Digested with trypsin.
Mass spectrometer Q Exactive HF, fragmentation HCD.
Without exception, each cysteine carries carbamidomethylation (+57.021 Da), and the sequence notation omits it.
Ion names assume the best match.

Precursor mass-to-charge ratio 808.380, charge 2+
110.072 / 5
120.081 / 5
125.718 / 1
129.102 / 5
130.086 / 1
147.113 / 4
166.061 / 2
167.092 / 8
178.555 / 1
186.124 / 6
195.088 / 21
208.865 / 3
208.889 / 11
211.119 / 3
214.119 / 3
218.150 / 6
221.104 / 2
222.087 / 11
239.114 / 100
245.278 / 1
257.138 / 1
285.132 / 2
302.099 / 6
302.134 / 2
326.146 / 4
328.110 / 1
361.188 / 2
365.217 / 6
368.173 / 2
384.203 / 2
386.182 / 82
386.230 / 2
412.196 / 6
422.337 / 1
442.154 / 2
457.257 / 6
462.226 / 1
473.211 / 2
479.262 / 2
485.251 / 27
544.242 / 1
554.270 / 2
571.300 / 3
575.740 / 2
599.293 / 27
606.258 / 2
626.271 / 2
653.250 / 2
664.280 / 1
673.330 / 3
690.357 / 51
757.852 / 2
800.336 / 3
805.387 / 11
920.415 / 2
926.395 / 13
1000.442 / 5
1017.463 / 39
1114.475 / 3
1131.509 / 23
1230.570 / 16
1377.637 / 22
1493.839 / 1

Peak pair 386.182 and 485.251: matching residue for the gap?
The step is 99.069; valine (V) has residue mass 99.068 and matches it.

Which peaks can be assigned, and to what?
y1 at 147.113, y2 at 218.150, y3 at 365.217, y4 at 479.262, y6 at 690.357, y7 at 805.387, y8 at 920.415, y9 at 1017.463, y10 at 1131.509, y11 at 1230.570, y12 at 1377.637, y13++ at 757.852, b2 at 239.114, b3 at 386.182, b4 at 485.251, b5 at 599.293, b8 at 926.395, b11++ at 626.271, y1-H2O at 129.102, y1-NH3 at 130.086, y6-NH3 at 673.330, y9-NH3 at 1000.442, y10-NH3 at 1114.475, b2-H2O at 221.104, b3-H2O at 368.173, a2 at 211.119, a4 at 457.257, a5 at 571.300, int VN-CO at 186.124, int VN at 214.119, int HF-CO at 257.138, int HF at 285.132, int PNN at 326.146, int FVN at 361.188, int HFV at 384.203, int NPDD at 442.154, int PNNF at 473.211, int PDDPNN at 653.250, Imm-H at 110.072, Imm-F at 120.081

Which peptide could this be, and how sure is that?
THFVNPDDPNNFAK
Posterior probability: 99%

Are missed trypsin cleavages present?
Zero.

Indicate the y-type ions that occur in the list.
y1, y2, y3, y4, y6, y7, y8, y9, y10, y11, y12 and y13.